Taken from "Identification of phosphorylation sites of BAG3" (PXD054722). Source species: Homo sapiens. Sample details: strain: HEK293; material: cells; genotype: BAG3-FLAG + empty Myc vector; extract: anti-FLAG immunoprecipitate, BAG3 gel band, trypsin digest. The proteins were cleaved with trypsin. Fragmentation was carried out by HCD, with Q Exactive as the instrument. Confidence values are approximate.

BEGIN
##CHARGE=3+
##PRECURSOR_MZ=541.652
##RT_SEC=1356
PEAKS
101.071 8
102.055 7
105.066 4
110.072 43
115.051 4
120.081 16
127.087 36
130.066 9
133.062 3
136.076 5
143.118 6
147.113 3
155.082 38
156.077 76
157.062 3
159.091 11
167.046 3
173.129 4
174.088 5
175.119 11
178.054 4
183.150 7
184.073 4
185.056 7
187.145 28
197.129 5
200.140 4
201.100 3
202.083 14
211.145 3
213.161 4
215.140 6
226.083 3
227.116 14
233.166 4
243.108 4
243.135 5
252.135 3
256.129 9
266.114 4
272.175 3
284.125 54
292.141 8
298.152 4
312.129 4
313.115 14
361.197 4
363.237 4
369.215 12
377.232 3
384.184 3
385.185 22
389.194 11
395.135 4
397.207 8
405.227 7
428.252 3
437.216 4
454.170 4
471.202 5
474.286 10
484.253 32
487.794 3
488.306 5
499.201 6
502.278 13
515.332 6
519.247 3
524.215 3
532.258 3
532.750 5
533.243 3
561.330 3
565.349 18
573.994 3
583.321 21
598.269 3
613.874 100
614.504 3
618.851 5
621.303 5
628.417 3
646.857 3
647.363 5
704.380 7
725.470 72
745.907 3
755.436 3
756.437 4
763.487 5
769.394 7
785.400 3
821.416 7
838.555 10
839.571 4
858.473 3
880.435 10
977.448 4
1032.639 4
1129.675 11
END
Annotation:
Q immonium 101.071
E immonium 102.055
H immonium 110.072
a(2) 127.087
b(2) 155.082
y(1) 175.119
internal LP-CO 183.150
internal LP 211.145
internal VI 213.161
internal EL-CO 215.140
internal EL 243.135
internal PPG 252.135
a(3) 256.129
b(3)-H2O 266.114
b(3) 284.125
internal PGH 292.141
y(6)(2+) 363.237
a(4) 369.215
internal PPGH 389.194
b(4) 397.207
internal PGHI 405.227
y(8)(2+) 488.306
internal PPGHI 502.278
y(4) 515.332
y(10)(2+) 565.349
y(11)(2+) 613.874
b(12)(2+) 618.851
y(5) 628.417
y(6) 725.470
b(8) 785.400
y(7) 838.555
y(9) 1032.639
y(10) 1129.675
Best match: GPELPPGHIPIQVIR - very high, 99%
PTMs: none
Elemental formula: C75H123N21O19
Calculated monoisotopic mass: 1621.9304 Da
Share of listed intensity explained: 52%
Bond coverage: 12 of 14
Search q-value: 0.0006
From protein: BAG family molecular chaperone regulator 3 (BAG3, O95817)
Location: 329-343
Taxon: Homo sapiens
Termini: one end was not made by the enzyme
Stretches of unproven order: G1-P2, V13-I14